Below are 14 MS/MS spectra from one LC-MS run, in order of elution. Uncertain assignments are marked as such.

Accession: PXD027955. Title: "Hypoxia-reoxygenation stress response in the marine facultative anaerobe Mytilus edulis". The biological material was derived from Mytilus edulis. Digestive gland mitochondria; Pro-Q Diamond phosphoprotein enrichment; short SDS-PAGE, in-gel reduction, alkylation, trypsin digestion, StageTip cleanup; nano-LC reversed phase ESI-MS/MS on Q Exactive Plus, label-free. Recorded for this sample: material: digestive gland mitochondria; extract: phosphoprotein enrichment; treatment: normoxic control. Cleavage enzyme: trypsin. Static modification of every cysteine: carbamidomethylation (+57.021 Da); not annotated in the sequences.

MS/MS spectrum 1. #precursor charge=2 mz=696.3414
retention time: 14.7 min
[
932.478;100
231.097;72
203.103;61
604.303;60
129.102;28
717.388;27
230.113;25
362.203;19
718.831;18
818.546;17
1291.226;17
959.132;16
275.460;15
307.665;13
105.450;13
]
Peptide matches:
  TETQSQLNQSQK: 90%
Calculated mass: 1390.6688 Da
Backbone bonds with an ion: 5 of 11
Neutral mass: 1390.668 Da
Fragment annotation: y8 932.478; b2 231.097; a2 203.103; y5 604.303; y1-H2O 129.102; y6 717.388; int(TQ) 230.113; y3 362.203

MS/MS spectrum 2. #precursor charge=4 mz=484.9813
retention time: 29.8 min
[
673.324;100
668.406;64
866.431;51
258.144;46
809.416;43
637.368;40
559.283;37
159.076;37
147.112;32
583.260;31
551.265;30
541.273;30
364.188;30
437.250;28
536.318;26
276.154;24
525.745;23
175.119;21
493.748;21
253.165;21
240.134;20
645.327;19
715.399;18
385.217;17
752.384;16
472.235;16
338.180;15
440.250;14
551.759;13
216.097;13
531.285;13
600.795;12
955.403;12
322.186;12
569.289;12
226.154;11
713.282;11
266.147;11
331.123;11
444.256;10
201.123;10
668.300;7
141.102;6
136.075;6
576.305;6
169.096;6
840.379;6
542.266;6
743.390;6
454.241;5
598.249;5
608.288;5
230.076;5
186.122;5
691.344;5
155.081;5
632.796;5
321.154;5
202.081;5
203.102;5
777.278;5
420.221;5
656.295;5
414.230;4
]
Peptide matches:
  LRDSSNVDNEM(+15.99)RDIEK: 90%
Calculated mass: 1935.8956 Da
Backbone bonds with an ion: 7 of 15
Neutral mass: 1935.896 Da
Fragment annotation: b6 673.324; y2-H2O 258.144; b5 559.283; y1 147.112; y9²⁺ 583.260; b5-H2O 541.273; y2 276.154; y8²⁺ 525.745; y8-CH4SO²⁺ 493.748; b2-NH3 253.165; a6 645.327; b3 385.217; a5 531.285; y10-CH4SO²⁺ 600.795; b4-H2O 454.241; y10²⁺ 632.796; b6-NH3 656.295

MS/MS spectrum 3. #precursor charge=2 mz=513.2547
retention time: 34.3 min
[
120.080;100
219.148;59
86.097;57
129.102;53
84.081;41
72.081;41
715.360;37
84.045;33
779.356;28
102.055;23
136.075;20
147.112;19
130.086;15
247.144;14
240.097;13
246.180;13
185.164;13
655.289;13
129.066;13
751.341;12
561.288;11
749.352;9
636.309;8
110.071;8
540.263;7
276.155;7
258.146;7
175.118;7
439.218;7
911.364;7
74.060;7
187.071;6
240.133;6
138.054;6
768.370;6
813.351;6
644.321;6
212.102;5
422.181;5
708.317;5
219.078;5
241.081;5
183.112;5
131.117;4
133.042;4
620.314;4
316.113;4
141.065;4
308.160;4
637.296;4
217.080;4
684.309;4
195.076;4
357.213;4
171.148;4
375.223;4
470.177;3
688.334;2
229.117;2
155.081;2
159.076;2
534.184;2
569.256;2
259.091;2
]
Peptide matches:
  FVAM(+15.99)GEEVK: 99%
Calculated mass: 1024.4899 Da
Backbone bonds with an ion: 6 of 8
Neutral mass: 1024.495 Da
Fragment annotation: immonium F 120.080; a2 219.148; y1-H2O 129.102; immonium K-NH3 84.081; immonium V 72.081; y7-CH4SO 715.360; immonium E-H2O 84.045; y7 779.356; immonium E 102.055; y1 147.112; y1-NH3 130.086; b2 247.144; y2 246.180; y5 561.288; y6-CH4SO 644.321; y6 708.317; int(GEE) 316.113; y3-H2O 357.213; y3 375.223

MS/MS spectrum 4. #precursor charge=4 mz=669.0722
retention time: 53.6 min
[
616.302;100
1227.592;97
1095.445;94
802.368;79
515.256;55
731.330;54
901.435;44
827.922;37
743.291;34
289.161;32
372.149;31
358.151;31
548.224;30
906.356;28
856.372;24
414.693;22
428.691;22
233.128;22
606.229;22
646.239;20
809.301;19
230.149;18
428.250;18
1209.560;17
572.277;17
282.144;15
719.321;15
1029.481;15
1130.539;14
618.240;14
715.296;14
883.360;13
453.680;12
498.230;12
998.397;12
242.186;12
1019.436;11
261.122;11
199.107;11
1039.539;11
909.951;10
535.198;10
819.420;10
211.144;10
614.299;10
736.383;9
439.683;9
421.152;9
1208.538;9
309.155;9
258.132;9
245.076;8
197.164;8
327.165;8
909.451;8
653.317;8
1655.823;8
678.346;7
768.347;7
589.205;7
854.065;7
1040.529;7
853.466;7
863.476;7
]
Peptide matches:
  LPYCNAHYPTTKPTQVADTPENR: 99%
Calculated mass: 2672.2653 Da
Backbone bonds with an ion: 14 of 22
Neutral mass: 2672.260 Da
Fragment annotation: y5 616.302; y11 1227.592; y7 802.368; y4 515.256; y6 731.330; y8 901.435; y15²⁺ 827.922; int(PYCNAH) 743.291; y2 289.161; b7 856.372; b7²⁺ 428.691; int(PY-CO) 233.128; int(PYCNA) 606.229; int(TK) 230.149; int(PTTK) 428.250; b6 719.321; y10 1130.539; y4-NH3 498.230; b8 1019.436; int(PY) 261.122; int(PT) 199.107; y16²⁺ 13C 909.951; int(PYCN) 535.198; b2 211.144; y11²⁺ 614.299; int(PYC) 421.152; int(PTQ-H2O) 309.155; y4²⁺ 258.132; int(PTQ) 327.165; y16²⁺ 909.451; y12²⁺ 678.346; y22³⁺ 854.065

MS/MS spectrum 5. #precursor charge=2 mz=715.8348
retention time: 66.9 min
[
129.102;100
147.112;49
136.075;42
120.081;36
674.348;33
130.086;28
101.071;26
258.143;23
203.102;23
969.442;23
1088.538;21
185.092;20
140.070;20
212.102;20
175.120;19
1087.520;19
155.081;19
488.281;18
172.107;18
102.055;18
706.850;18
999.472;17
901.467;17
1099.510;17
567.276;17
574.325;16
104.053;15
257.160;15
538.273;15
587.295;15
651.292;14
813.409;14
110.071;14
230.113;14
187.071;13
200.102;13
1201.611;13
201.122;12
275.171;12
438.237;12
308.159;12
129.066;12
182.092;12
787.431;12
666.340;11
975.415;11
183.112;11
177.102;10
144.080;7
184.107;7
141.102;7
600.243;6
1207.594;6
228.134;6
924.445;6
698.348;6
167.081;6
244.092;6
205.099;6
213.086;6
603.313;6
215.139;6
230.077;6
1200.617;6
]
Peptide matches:
  QAMTGEFVEYQK: 99%
Calculated mass: 1429.6548 Da
Backbone bonds with an ion: 8 of 11
Neutral mass: 1429.655 Da
Fragment annotation: y1-H2O 129.102; y1 147.112; immonium Y 136.075; immonium F 120.081; y1-NH3 130.086; a1 101.071; y2-NH3 258.143; a2 172.107; immonium E 102.055; y8 999.472; y4 567.276; immonium M 104.053; y2-H2O 257.160; y6 813.409; b2 200.102; y2 275.171; y3 438.237; b2-H2O 182.092; y5 666.340; b9-H2O 975.415; b6-H2O 600.243; y7-H2O 924.445

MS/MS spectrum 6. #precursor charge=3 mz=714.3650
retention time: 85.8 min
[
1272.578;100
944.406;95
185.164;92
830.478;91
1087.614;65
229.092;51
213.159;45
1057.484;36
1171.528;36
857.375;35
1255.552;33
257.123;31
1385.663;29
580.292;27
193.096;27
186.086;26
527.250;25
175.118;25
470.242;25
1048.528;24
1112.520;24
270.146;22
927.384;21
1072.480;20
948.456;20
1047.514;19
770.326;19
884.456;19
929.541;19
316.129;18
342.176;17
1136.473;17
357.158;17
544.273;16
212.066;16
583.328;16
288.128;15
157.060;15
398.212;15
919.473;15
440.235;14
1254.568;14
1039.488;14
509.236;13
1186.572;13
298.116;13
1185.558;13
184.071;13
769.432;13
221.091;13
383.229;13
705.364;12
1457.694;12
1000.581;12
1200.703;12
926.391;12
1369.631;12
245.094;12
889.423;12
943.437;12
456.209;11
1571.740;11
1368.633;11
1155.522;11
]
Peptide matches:
  LVTSVANAITNLSSNEENHK: 90%
Calculated mass: 2140.0760 Da
Backbone bonds with an ion: 9 of 19
Neutral mass: 2140.073 Da
Fragment annotation: y11 1272.578; y8 944.406; a2 185.164; b2 213.159; y9 1057.484; y10 1171.528; y7 857.375; y11-NH3 1255.552; int(ANA) 257.123; y12 1385.663; y4 527.250; y8-NH3 927.384; y3 398.212; y11-H2O 1254.568; y9-H2O 1039.488; b4-H2O 383.229; y8-H2O 926.391; y12-NH3 13C 1369.631; y12-NH3 1368.633

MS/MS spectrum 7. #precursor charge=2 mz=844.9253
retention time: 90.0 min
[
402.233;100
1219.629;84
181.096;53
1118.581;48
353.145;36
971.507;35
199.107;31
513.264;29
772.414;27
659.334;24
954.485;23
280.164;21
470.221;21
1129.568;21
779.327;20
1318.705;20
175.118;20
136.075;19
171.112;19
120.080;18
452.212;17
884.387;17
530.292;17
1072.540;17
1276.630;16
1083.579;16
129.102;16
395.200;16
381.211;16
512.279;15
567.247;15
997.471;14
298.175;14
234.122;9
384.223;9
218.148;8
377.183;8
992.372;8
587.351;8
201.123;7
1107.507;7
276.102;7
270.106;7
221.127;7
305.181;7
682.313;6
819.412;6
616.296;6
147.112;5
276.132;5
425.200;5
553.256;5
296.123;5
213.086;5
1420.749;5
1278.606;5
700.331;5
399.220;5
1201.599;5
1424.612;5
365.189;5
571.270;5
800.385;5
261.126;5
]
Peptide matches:
  GDPTVTFQALEQPSAK: 99%
Calculated mass: 1687.8417 Da
Backbone bonds with an ion: 12 of 15
Neutral mass: 1687.836 Da
Fragment annotation: y4 402.233; y11 1219.629; int(PT-H2O) 181.096; y10 1118.581; b4-H2O 353.145; y9 971.507; int(PT) 199.107; y5-NH3 513.264; y7 772.414; y6 659.334; y9-NH3 954.485; int(PTV-H2O) 280.164; b5 470.221; y12 1318.705; int(PT-CO) 171.112; immonium F 120.080; b5-H2O 452.212; y5 530.292; y1-H2O 129.102; y5-H2O 512.279; int(PTV) 298.175; y4-H2O 384.223; y2 218.148; int(TFQ) 377.183; y2-NH3 201.123; b3 270.106; y3 305.181; y1 147.112; int(FQ) 276.132; b6-H2O 553.256; int(DP) 213.086; b7-H2O 700.331; int(PTVT) 399.220; b6 571.270
Probable co-eluting peptide: NLHGDSPYLIM(+15.99)FGPDICGPGTKK (3+, m/z 845.08): b3 365.189; y6 587.351; b8 884.387; b9 997.471; y10 1072.540; y11 1129.568; y12 1276.630

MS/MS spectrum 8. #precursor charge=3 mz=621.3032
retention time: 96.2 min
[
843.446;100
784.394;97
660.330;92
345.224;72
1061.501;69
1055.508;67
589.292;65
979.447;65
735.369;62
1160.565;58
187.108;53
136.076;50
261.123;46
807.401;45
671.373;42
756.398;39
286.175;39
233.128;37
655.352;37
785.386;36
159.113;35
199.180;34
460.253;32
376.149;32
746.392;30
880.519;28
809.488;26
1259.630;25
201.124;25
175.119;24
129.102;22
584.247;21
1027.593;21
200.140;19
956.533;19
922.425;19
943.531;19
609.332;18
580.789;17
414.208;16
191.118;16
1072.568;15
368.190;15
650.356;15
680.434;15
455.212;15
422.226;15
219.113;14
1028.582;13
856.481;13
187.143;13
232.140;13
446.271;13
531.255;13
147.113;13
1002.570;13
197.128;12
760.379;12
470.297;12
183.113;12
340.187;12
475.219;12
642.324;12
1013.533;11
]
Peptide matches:
  AADRLQEVGDFAEDIGR: 99%
Calculated mass: 1860.8966 Da
Backbone bonds with an ion: 12 of 16
Neutral mass: 1860.888 Da
Fragment annotation: b7 784.394; y6 660.330; y3 345.224; b10 1055.508; y5 589.292; y9 979.447; y7 807.401; a7 756.398; b6 655.352; y4 460.253; y1 175.119; y8 922.425; b4 414.208; y2 232.140; y6-H2O 642.324

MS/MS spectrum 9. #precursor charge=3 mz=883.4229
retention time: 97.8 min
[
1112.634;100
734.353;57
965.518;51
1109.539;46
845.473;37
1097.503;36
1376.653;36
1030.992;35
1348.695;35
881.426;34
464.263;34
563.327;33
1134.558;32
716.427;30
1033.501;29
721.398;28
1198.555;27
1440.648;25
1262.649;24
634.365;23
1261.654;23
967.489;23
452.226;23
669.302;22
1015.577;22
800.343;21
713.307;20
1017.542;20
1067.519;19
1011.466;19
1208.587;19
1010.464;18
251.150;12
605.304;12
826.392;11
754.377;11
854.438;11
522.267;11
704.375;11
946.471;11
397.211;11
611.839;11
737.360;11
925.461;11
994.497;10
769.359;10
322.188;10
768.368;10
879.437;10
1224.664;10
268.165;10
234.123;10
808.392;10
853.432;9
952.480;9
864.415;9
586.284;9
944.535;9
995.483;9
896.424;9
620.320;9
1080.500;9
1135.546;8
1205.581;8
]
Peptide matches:
  LHGGSPANFLDVGGGATSNQVM(+15.99)EAFR: 99%
Calculated mass: 2647.2449 Da
Backbone bonds with an ion: 16 of 25
Neutral mass: 2647.247 Da
Fragment annotation: b8 734.353; b11 1109.539; y9 1097.503; y14-CH4SO 1376.653; b9 881.426; y10-CH4SO 1134.558; y9-CH4SO 1033.501; y10 1198.555; y14 1440.648; b5 452.226; y5 669.302; y8 13C 1011.466; b12 1208.587; y8 1010.464; b2 251.150; y5-CH4SO 605.304; y4 522.267; y6-CH4SO 704.375; y8-CH4SO 946.471; b10 994.497; y2 322.188; y6 768.368; a9 853.432; b9-NH3 864.415; y7 896.424; b7 620.320

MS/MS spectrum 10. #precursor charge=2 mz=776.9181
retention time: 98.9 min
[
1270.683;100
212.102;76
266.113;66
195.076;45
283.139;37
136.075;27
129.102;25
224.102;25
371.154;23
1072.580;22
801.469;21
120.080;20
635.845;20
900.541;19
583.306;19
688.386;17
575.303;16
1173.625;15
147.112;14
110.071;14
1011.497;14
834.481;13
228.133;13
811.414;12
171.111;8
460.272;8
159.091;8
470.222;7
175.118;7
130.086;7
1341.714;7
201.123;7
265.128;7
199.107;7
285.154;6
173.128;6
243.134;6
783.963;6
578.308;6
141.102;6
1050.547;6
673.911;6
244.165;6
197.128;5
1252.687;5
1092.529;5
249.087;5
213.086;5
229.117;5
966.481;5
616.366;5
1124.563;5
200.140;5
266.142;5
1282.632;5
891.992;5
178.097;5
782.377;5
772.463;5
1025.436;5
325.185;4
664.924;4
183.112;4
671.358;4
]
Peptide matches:
  NPAPTGDVLLDEALK: 99%
Calculated mass: 1551.8144 Da
Backbone bonds with an ion: 10 of 14
Neutral mass: 1551.822 Da
Fragment annotation: y12 1270.683; b2 212.102; b3-NH3 266.113; b2-NH3 195.076; b3 283.139; y1-H2O 129.102; int(PTGD) 371.154; y10 1072.580; y7 801.469; y12²⁺ 635.845; y8 900.541; int(PTGDVL) 583.306; y6 688.386; y5 575.303; y11 1173.625; y1 147.112; int(PT-CO) 171.111; y4 460.272; int(PTGDV) 470.222; y1-NH3 130.086; y13 1341.714; int(LD-CO) 201.123; b3-H2O 265.128; int(PT) 199.107; y11-H2O²⁺ 578.308; y12-H2O 1252.687; int(LD) 229.117; y13²⁺ 671.358

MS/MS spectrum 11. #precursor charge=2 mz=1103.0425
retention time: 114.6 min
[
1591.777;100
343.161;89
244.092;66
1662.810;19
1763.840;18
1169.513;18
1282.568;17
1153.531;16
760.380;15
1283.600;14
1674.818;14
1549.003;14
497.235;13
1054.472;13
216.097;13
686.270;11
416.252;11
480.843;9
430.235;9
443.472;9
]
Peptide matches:
  NEVVTAPVLEVEEEEDLYK: 90%
Calculated mass: 2204.0736 Da
Backbone bonds with an ion: 8 of 18
Neutral mass: 2204.070 Da
Fragment annotation: y13 1591.777; b3 343.161; b2 244.092; y14 1662.810; y15 1763.840; y10 1282.568; y9 1153.531; y8 1054.472; a2 216.097

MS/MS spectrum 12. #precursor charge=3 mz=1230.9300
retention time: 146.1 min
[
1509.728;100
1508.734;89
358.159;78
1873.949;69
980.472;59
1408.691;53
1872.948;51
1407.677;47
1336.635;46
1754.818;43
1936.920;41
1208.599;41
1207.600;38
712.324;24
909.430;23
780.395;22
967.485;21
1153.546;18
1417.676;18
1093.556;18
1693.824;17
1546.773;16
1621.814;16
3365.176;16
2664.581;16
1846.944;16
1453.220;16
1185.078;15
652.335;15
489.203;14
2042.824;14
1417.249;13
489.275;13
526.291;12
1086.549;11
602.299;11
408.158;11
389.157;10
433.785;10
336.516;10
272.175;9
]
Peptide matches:
  LEDLM(+15.99)WAALTDSHTGLPMAITAENLAEQYNISR: 60%
  LEDLMWAALTDSHTGLPM(+15.99)AITAENLAEQYNISR: 30%
Too few site-determining ions to place the modification firmly.
Neutral mass: 3689.768 Da
Fragment annotation, taking the likeliest candidate: y13 13C 1509.728; y13 1508.734; b3 358.159; y8 980.472; y26²⁺ 1408.691; y12 1407.677; y11 1336.635; y22²⁺ 1208.599; y10 1207.600; y7 909.430; y6 780.395; y9 1093.556; y14 1621.814; y5 652.335; y4 489.275

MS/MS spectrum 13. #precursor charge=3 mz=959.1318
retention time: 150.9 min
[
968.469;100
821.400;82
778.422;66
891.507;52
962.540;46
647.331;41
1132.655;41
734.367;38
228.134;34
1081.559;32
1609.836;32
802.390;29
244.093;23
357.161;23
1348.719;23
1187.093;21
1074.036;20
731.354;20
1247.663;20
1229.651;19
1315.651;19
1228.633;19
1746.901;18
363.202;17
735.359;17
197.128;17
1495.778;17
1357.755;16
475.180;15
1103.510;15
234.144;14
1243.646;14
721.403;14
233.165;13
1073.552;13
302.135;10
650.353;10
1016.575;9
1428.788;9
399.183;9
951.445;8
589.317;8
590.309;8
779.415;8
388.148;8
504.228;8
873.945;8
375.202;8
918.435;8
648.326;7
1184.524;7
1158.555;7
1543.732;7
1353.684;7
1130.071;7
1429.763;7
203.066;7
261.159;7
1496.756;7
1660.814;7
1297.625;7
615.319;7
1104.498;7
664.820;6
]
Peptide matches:
  SDVPVCFLNALNETSFLFSSGNEISK: 99%
Calculated mass: 2874.3746 Da
Backbone bonds with an ion: 14 of 25
Neutral mass: 2874.374 Da
Fragment annotation: y9 968.469; y8 821.400; y6 647.331; y7 734.367; y10 1081.559; int(PVC) 357.161; int(PVCFLN) 731.354; y12 1315.651; y11 1228.633; b10 1103.510; y2 234.144; b3 302.135; b4 399.183; y9-NH3 951.445; y5 590.309; int(SGNE) 388.148; int(PVCF) 504.228; int(FLN) 375.202; b8 918.435; b14-NH3 1543.732; b2 203.066; y12-H2O 1297.625

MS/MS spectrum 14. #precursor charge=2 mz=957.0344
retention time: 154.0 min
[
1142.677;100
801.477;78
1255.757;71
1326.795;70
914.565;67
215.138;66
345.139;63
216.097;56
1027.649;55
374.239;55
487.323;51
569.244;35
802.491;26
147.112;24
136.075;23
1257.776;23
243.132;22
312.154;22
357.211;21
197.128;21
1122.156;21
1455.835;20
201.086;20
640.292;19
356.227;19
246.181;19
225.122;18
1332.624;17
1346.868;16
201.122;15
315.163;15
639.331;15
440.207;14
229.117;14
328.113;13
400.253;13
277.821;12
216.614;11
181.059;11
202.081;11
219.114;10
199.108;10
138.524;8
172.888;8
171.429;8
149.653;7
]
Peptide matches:
  EISQEALDLISNLLQVK: 99%
Calculated mass: 1912.0517 Da
Backbone bonds with an ion: 12 of 16
Neutral mass: 1912.054 Da
Fragment annotation: y10 1142.677; y7 801.477; y11 1255.757; y12 1326.795; y8 914.565; a2 215.138; int(SQE) 345.139; int(SQ) 216.097; y9 1027.649; y3 374.239; y4 487.323; y1 147.112; b2 243.132; b3-H2O 312.154; y3-NH3 357.211; y13 1455.835; int(EA) 201.086; b6-H2O 640.292; y3-H2O 356.227; y2 246.181; b2-H2O 225.122; int(IS) 201.122; int(ISN) 315.163; int(LD) 229.117; int(SN) 202.081